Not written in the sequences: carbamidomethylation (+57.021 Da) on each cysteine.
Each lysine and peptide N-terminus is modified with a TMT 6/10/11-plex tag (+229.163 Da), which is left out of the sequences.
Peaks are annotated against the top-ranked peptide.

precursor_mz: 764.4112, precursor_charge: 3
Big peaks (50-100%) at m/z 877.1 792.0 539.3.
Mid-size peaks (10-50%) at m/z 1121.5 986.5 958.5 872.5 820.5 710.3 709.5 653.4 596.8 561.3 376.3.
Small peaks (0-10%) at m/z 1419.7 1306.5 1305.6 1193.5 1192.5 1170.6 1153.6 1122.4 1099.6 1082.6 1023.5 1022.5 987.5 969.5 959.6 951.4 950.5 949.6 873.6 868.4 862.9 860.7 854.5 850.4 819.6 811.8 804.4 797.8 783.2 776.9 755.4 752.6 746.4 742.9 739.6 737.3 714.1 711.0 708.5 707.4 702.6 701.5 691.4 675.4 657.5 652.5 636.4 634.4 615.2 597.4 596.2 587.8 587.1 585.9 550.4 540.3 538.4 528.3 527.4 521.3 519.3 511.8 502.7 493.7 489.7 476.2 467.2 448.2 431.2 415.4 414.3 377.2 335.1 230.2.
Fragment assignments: [(792.0, "b12 2+"), (539.3, "y2"), (877.1, "b14 2+"), (709.5, "y4"), (820.5, "b13 2+"), (596.8, "b9 2+"), (958.5, "b15 2+"), (653.4, "b10 2+"), (376.3, "y1"), (561.3, "b8 2+"), (872.5, "y5"), (1121.5, "b8"), (986.5, "y6"), (811.8, "b13-H2O 2+ or b13-NH3 2+"), (652.5, "y3"), (868.4, "b14-H2O 2+ or b14-NH3 2+"), (1022.5, "b7"), (1305.6, "b10"), (1192.5, "b9"), (511.8, "b7 2+"), (540.3, "y2 isotope"), (949.6, "b15-H2O 2+"), (1122.4, "b8 isotope"), (969.5, "y6-NH3"), (1170.6, "y8"), (854.5, "y5-H2O"), (521.3, "y2-H2O"), (987.5, "y6 isotope"), (873.6, "y5 isotope"), (377.2, "y1 isotope"), (1306.5, "b10 isotope"), (1023.5, "b7 isotope"), (1193.5, "b9 isotope")]
Interpretation: LM[+15.9949]NDMTAVALNYGIYK (65%); alternatively LMNDM[+15.9949]TAVALNYGIYK (35%)
Protein: Heat shock protein 105 kDa (HSPH1, Q92598)
Species: Homo sapiens
Measured neutral mass: 2290.212 Da

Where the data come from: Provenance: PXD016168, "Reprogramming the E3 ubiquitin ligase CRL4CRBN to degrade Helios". Taxonomy: Homo sapiens. Sample conditions: run type: fraction series; strain: Jurkat; material: cells; health: T-cell acute lymphoblastic leukemia cell line; time: 4 hours; tmt channels: vehicle (DMSO) x3, ALV1 1 µM, ALV2 1 µM; fraction: 5. The protease used was trypsin. The peptide ions were fragmented by CID; the mass spectrometer was Orbitrap Fusion Lumos. Fragment m/z values are accurate only to about 0.5.